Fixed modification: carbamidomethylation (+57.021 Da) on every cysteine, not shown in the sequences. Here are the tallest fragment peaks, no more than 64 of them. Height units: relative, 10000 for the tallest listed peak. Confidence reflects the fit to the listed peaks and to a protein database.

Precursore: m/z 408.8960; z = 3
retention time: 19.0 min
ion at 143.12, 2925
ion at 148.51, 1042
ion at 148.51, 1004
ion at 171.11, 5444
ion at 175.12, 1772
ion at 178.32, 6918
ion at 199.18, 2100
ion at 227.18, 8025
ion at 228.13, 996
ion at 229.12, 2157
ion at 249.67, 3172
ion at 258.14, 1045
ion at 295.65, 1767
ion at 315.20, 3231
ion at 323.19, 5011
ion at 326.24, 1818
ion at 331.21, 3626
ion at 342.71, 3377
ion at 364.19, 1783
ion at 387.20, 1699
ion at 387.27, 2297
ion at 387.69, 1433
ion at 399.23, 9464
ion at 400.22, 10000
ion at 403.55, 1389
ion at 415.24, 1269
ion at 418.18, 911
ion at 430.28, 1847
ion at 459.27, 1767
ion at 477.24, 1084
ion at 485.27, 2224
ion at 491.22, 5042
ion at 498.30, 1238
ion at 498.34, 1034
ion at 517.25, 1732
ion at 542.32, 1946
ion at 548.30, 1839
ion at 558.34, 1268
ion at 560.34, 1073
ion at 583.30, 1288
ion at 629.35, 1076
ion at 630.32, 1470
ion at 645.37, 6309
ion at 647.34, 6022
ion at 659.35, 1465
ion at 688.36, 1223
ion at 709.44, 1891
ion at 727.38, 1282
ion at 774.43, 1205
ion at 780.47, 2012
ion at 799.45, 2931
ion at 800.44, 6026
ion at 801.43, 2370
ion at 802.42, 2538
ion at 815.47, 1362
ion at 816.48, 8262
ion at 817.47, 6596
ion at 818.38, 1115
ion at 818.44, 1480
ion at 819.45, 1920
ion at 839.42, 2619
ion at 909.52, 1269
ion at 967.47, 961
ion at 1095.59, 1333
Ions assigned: y_5+ = 630.32, y_6+ = 727.38, y_6++ = 364.19, z_4+ = 517.25, z_7+ = 839.42, z_8+ = 967.47, b_4+ = 498.30, c_3+ = 387.27, c_6+ = 709.44, c_7+ = 780.47, c_8+ = 909.52, c_9+ = 1095.59, c_9++ = 548.30
Putative peptide: LKQQPPAEWK - 90%
Mods: none | Calculated monoisotopic mass: 1223.6663 Da | Mass error: -0.1 ppm | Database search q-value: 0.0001 | Residues whose order the peaks leave open: L1-K2

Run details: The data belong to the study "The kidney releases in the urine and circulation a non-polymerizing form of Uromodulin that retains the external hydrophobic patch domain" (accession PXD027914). Recorded for this sample: organism: Homo sapiens; method: Orbitrap Fusion Lumos, trypsin digest, EThcD. Digestion: trypsin. Fragmentation method: EThcD.